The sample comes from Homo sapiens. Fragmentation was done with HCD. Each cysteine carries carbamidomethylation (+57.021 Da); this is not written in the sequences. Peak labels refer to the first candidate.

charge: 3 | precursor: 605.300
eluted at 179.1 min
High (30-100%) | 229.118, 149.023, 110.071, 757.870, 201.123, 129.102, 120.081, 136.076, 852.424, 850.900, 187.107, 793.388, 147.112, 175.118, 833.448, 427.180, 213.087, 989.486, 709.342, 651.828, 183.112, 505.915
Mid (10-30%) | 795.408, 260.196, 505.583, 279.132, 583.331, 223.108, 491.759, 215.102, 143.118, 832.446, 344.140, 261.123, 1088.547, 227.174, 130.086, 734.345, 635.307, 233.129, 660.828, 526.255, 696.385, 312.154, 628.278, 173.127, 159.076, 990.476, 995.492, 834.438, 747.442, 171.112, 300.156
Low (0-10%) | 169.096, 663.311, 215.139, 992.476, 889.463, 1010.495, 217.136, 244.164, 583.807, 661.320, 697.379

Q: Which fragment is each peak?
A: 147.112 = y1 +K, 260.196 = y2 +L, 583.331 = y4 +WH, 795.408 = y6 +PD, 852.424 = y7 +G, 989.486 = y8 +H, 1088.547 = y9 +V, 651.828 = y11^2 +VD, 709.342 = y12^2 +D, 757.870 = y13^2 +P, 505.583 = y13^3, 793.388 = y14^2 +A, 850.900 = y15^2 +N(+0.98), 229.118 = b2 +IN(+0.98), 300.156 = b3 +A, 129.102 = y1-H2O, 130.086 = y1-NH3, 201.123 = a2, 169.096 = AP internal, 187.107 = DV-CO internal, 213.087 = PD internal, 215.102 = DV internal, 312.154 = PDV internal, 427.180 = PDVD internal, 110.071 = immonium H, 505.915 = y13^3 iso1

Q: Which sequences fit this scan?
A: IN(+0.98)APDVDVHGPDWHLK (near certain, 99%)